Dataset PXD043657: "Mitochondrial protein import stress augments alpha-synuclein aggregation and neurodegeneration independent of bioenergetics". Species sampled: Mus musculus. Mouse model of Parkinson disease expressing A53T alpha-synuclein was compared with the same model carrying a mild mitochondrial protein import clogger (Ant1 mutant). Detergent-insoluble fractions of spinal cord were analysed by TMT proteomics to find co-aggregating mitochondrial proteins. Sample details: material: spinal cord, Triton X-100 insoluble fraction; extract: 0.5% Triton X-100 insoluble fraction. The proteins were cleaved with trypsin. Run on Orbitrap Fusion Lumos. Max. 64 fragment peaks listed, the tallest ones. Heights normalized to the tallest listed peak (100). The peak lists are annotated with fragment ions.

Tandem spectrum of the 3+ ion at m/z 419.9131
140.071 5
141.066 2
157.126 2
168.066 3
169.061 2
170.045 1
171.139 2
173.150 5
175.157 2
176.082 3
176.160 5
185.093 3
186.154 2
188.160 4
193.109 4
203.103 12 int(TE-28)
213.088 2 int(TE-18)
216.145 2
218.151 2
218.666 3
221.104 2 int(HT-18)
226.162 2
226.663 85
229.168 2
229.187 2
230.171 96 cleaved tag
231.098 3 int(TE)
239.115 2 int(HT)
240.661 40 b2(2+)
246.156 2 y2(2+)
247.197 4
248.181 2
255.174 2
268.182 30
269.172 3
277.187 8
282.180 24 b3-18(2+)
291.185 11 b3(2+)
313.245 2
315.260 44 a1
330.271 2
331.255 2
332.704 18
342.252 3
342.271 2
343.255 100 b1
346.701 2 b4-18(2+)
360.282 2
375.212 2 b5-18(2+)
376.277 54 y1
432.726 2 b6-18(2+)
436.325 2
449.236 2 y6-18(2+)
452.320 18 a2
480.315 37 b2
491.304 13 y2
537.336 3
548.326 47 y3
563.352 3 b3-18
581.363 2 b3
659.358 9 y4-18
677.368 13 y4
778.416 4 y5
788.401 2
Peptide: (tmt)-LHTEGDK(tmt) (99%)
Chemical formula: C49[13C]8H94N12[15N]2O17
Intensity explained: 71%
Observed mass: 1256.717 Da
Order taken from the database: none